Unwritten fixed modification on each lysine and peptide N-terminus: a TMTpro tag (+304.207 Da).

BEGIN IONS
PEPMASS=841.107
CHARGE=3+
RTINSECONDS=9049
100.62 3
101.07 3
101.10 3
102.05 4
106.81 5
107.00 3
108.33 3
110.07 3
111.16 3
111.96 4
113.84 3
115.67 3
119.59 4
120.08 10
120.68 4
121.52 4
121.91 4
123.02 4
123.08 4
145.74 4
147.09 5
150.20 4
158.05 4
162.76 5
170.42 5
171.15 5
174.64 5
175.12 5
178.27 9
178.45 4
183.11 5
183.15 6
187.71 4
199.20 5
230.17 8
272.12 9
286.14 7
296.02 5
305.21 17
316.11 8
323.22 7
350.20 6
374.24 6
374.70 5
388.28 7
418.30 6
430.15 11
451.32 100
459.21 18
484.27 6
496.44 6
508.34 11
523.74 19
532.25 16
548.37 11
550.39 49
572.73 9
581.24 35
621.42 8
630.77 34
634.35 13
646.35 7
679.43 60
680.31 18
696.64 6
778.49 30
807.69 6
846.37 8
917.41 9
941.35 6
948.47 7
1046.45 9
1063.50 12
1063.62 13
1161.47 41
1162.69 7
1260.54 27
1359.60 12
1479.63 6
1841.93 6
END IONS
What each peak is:
* 451.32 = y1+ +K
* 550.39 = y2+ +V
* 679.43 = y3+ +E
* 778.49 = y4+ +V
* 1063.62 = y7+ +GDL
* 1162.69 = y8+ +V
* 846.37 = b4+
* 917.41 = b5+ +A
* 1046.45 = b6+ +E
* 1161.47 = b7+ +D
* 1260.54 = b8+ +V
* 1359.60 = b9+ +V
* 634.35 = b3-H3PO4+
* 948.47 = b6-H3PO4+
* 1063.50 = b7-H3PO4+
* 272.12 = internal VGD
* 286.14 = internal GDL
* 316.11 = internal AED
* 430.15 = internal NAED
* 102.05 = imm E
* 305.21 = intact tag
Sequences that fit:
1. M(ox)S(ph)INAEDVVVGDLVEVK [98%]
Chemical formula: C94[13C]14H184N21[15N]4O38PS; Explained intensity: 52%; Bonds covered: 11 of 16; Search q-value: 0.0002; Measured neutral mass: 2520.299 Da; Residues whose order the peaks leave open: M1-N4, G11-L13

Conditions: Phosphoproteomics runs (pSer/pThr/pTyr) of TMT-labelled multiplexed samples, acquired in several TMT batches, each fractionated before LC-MS. Experimental condition: fraction: 5. The proteins were cleaved with trypsin. Dissociation method: HCD.